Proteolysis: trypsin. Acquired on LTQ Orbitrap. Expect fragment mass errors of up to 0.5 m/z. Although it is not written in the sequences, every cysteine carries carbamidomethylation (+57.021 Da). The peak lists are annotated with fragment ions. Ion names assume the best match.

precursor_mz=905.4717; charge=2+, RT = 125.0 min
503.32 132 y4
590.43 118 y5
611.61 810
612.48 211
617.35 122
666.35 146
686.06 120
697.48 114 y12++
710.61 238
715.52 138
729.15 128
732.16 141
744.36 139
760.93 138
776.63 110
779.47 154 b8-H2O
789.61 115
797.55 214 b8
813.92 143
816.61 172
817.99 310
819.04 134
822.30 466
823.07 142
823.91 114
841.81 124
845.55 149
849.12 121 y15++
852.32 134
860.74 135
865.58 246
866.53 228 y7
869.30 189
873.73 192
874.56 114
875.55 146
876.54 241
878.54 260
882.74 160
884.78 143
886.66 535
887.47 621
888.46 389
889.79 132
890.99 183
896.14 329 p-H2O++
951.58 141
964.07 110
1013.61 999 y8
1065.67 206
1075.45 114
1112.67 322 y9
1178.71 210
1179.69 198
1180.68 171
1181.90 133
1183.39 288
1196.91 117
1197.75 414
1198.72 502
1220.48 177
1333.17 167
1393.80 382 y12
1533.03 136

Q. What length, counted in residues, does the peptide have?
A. 16 residues in total.

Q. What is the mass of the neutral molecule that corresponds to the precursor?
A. From (m/z − 1.00728) × 2 we get 1808.929 Da.

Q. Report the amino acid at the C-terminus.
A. R, that is, arginine.

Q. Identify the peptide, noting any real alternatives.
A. LSESPLAVFFESLNTR [99%]

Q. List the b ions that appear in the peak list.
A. b8.

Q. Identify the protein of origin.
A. Non-structural maintenance of chromosome element 5 (NSE5, Q03718), residues 276 to 291.

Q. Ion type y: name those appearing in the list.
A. y4, y5, y7, y8, y9, y12 and y15.

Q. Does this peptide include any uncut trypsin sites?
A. No site was missed.